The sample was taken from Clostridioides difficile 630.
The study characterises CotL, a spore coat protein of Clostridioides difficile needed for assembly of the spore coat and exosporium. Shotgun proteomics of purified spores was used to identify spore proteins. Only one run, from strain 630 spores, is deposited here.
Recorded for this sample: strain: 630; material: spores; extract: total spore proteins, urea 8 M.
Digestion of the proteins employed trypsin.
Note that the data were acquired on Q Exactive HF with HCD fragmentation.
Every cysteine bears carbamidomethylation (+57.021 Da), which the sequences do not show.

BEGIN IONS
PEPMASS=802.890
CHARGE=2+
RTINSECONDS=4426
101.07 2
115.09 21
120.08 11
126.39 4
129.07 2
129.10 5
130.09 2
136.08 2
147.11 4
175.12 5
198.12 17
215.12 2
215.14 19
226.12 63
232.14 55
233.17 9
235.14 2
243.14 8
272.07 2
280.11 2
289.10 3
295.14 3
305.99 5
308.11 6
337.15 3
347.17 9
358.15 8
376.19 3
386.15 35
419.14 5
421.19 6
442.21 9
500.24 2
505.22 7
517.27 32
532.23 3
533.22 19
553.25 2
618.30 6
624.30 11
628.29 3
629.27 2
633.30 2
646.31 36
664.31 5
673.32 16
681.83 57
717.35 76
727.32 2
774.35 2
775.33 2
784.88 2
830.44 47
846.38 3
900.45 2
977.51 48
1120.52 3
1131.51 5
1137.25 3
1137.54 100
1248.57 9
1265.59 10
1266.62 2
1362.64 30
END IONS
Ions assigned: y1 +R 175.12, y2 +G 232.14, y3 +D 347.17, y5 +GI 517.27, y6 +E 646.31, y7 +A 717.35, y8 +I 830.44, y9 +F 977.51, y10 +C 1137.54, y11 +Q 1265.59, y11²⁺ 633.30, y12 +P 1362.64, y12²⁺ 681.83, b2 +LE 243.14, y2-NH3 215.12, y5-NH3 500.24, y10-NH3 1120.52, y11-NH3 1248.57, y11-H2O²⁺ 624.30, y12-NH3²⁺ 673.32, a2 215.14, int(PQ-CO) 198.12, int(PQ) 226.12, int(CF-CO) 280.11, int(QC) 289.10, int(CF) 308.11, int(PQC) 386.15, int(CFI) 421.19, int(PQCF) 533.22, immonium Q 101.07, immonium F 120.08
Top candidate: LEPQCFIAEGIDGR [firm]
Mods: only the fixed ones
Share of listed intensity explained: 84%
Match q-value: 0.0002
Protein: Flavin reductase like domain-containing protein (CD630_21210, Q185R1)
Species: Clostridioides difficile
Neutral mass: 1603.765 Da